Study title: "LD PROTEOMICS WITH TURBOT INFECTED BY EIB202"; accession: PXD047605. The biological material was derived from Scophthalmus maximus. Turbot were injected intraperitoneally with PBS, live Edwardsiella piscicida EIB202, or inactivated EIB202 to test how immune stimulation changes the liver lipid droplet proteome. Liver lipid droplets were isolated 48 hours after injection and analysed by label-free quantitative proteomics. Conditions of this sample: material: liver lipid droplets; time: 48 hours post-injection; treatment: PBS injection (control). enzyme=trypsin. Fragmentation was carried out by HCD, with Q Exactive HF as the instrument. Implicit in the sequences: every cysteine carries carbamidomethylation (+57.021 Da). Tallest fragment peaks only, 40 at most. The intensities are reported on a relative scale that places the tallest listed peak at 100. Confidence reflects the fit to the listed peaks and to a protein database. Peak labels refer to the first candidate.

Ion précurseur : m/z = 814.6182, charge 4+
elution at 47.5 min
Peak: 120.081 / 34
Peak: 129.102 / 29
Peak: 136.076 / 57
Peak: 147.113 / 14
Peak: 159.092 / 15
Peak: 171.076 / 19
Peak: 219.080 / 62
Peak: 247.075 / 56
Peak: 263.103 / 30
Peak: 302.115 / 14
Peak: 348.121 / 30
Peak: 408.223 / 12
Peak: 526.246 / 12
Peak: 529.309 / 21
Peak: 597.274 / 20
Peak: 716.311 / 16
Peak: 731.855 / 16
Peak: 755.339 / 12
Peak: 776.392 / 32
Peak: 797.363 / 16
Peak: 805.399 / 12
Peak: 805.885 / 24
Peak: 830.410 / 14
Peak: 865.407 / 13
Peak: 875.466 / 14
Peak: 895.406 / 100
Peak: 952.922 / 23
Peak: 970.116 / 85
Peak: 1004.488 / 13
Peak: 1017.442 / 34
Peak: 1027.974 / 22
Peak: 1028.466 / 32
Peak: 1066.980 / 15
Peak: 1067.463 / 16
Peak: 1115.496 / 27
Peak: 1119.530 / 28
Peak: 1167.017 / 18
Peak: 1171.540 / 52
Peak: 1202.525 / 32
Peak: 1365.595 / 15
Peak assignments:
- 147.113: y1 +K
- 529.309: y4 +ERP
- 830.410: y6 +WD
- 1171.540: y9 +PED
- 731.855: y11++ +YK
- 895.406: y14++ +PDD
- 597.274: y14+++
- 952.922: y15++ +D
- 1017.442: y16++ +E
- 1066.980: y17++ +V
- 1167.017: y19++ +AE
- 1202.525: y20++ +A
- 970.116: y25+++
- 247.075: b2 +DM
- 348.121: b3 +T
- 755.339: b7
- 129.102: y1-H2O
- 219.080: a2
- 302.115: internal-DW
- 408.223: internal-PPVN
- 136.076: immonium Y
- 159.092: immonium W
Suggested sequence: DMTPPVNPAAEVEDPDDYKPEDWDERPK (confident)
Modifications: none; Calculated monoisotopic mass: 3254.4350 Da; Backbone bonds with an ion: 14 of 27; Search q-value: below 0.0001; Measured neutral mass: 3254.444 Da